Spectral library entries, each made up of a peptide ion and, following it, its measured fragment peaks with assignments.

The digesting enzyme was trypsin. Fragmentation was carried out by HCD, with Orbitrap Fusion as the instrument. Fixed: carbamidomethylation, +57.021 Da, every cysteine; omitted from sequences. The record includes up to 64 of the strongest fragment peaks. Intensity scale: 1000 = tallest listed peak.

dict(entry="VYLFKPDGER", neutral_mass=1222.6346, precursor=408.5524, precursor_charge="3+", mz=[120.081, 126.091, 129.102, 136.076, 144.081, 147.113, 173.128, 175.071, 175.119, 185.165, 186.091, 187.108, 199.180, 201.123, 204.134, 213.160, 215.103, 219.149, 227.175, 231.113, 233.165, 235.144, 236.130, 249.123, 249.160, 263.139, 272.172, 276.171, 277.155, 278.192, 285.156, 298.140, 351.183, 361.183, 365.217, 367.725, 368.227, 374.240, 400.267, 406.287, 422.730, 425.238, 472.264, 474.773, 475.274, 488.283, 529.310, 534.326, 573.263, 576.273, 577.277, 578.280, 585.336, 601.367, 642.394, 701.358, 714.451, 729.425, 734.442, 735.446, 844.452, 848.427, 849.444, 850.470], rel=[802, 92, 965, 1000, 92, 72, 222, 84, 288, 430, 73, 76, 317, 85, 114, 93, 118, 84, 113, 502, 168, 406, 214, 102, 276, 79, 976, 204, 126, 81, 115, 81, 117, 385, 139, 115, 134, 90, 217, 96, 191, 182, 76, 70, 88, 100, 254, 198, 829, 82, 182, 187, 138, 436, 94, 166, 101, 121, 92, 98, 96, 170, 77, 81], ann=["immonium F", "", "", "immonium Y", "", "", "", "", "y1", "", "", "", "", "", "", "", "", "", "", "", "", "a2", "", "", "", "b2", "", "", "", "", "", "", "y6++", "y3", "", "", "", "", "", "", "", "", "", "", "", "", "", "", "y5", "", "", "", "", "", "", "y6", "", "", "", "", "", "y7", "", ""])
Confidence in the match: very high, 99%

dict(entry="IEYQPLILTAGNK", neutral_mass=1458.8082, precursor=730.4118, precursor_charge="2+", mz=[126.091, 129.102, 130.086, 136.075, 143.118, 147.112, 155.081, 157.133, 159.091, 169.133, 171.091, 171.112, 173.128, 173.458, 175.119, 181.097, 183.112, 183.149, 185.128, 185.164, 187.144, 197.128, 199.180, 200.139, 201.123, 211.144, 215.139, 216.098, 227.102, 227.175, 228.134, 229.118, 233.164, 235.144, 242.149, 243.133, 244.092, 244.165, 249.160, 258.145, 260.087, 261.157, 275.102, 292.129, 300.155, 324.228, 359.156, 389.214, 406.196, 423.224, 490.262, 603.344, 716.429, 803.396, 926.565, 930.579, 946.469, 947.493, 951.483, 1003.512, 1018.539, 1102.580, 1133.565, 1246.647], rel=[840, 388, 173, 1000, 104, 296, 76, 105, 90, 145, 88, 99, 140, 75, 217, 169, 108, 99, 83, 89, 678, 133, 292, 149, 219, 114, 595, 80, 75, 132, 139, 121, 118, 125, 83, 643, 83, 78, 78, 77, 125, 103, 92, 255, 79, 88, 77, 79, 85, 79, 116, 120, 79, 123, 602, 153, 113, 148, 75, 141, 99, 100, 198, 159], ann=["", "y1-H2O", "y1-NH3", "immonium Y", "", "y1", "", "", "", "", "", "", "", "", "", "", "", "", "", "", "", "", "", "", "", "", "a2", "", "", "", "", "", "", "", "", "b2", "", "", "", "", "", "y2", "", "", "", "internal PLI", "", "y4", "b3", "", "y5", "y6", "y7", "", "y9", "", "", "", "", "", "", "", "", ""])
Confidence in the match: very high, 99%

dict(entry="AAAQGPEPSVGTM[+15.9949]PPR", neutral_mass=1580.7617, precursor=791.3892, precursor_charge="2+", mz=[136.075, 138.055, 143.081, 143.117, 147.112, 155.081, 169.096, 173.463, 175.118, 185.164, 200.102, 201.123, 202.082, 207.112, 209.102, 213.159, 214.118, 223.107, 226.118, 227.102, 231.145, 235.107, 242.665, 244.092, 256.129, 262.085, 271.141, 272.087, 283.139, 284.124, 311.134, 328.186, 352.197, 369.224, 399.197, 457.250, 464.227, 479.244, 618.309, 662.295, 674.328, 676.329, 723.366, 771.675, 773.393, 789.422, 793.363, 793.447, 794.406, 820.360, 893.482, 923.412, 957.479, 982.401, 983.418, 1001.446, 1024.446, 1065.439, 1084.460, 1119.575, 1176.597, 1183.574, 1240.593, 1250.500], rel=[595, 130, 302, 116, 194, 115, 152, 554, 376, 396, 408, 124, 130, 318, 129, 184, 214, 173, 173, 272, 198, 306, 138, 158, 125, 132, 128, 119, 148, 171, 159, 145, 246, 413, 163, 115, 172, 305, 198, 185, 429, 179, 123, 199, 170, 186, 181, 332, 123, 269, 584, 152, 1000, 119, 152, 134, 203, 121, 339, 366, 516, 426, 631, 124], ann=["", "", "b2", "", "", "", "", "", "y1", "", "", "", "", "", "", "", "b3", "", "", "", "", "", "", "", "", "", "internal AAQ", "", "internal QGP", "internal GPE", "", "", "y3-NH3", "y3", "b5", "", "", "y9++", "", "", "y6", "", "", "", "y7", "", "", "", "", "", "y9-CH4SO", "", "y9", "", "", "", "", "", "", "y11-CH4SO", "y12-CH4SO", "y11", "y12", ""])
Confidence in the match: very high, 99%